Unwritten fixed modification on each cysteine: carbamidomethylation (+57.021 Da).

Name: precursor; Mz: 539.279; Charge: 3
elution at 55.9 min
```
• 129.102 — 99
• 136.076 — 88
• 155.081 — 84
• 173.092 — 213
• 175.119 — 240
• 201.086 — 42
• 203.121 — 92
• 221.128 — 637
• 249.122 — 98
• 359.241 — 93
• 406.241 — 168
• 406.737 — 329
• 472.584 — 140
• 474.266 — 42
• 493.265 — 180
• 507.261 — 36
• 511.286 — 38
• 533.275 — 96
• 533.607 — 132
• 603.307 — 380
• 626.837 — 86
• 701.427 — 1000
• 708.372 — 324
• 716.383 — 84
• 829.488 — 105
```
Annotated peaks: y1 = 175.12, y3 = 359.24, y4 = 474.27, y5 = 603.31, y6 = 716.38, y10(2+) = 626.84, y11(2+) = 708.37, y11(3+) = 472.58, b2 = 201.09, b8(2+) = 507.26, a2 = 173.09, parent-H2O(3+) = 533.28, parent-NH3(3+) = 533.61, Y immonium = 136.08
First choice: AEYKRDHIEDLAR (prob. 0.99)
Monoisotopic mass: 1614.8114 Da; Intensity explained: 41%; Bonds covered: 7 of 12; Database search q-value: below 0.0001; Protein's organism: Pseudomonas putida; Stretches of unproven order: A1-E2, K4-H7, L11-A12

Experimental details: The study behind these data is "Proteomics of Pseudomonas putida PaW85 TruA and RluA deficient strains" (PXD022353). Source species: Pseudomonas putida KT2440. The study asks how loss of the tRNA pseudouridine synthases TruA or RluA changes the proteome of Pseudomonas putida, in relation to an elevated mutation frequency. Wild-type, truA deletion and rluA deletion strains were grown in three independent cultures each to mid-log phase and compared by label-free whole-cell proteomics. The sample: strain: PaW85 (KT2440 isogenic); material: whole cells; genotype: rluA deletion; medium: M9 glucose + casamino acids; time: mid-log phase. The sample was digested using trypsin. Which instrument? LTQ Orbitrap XL.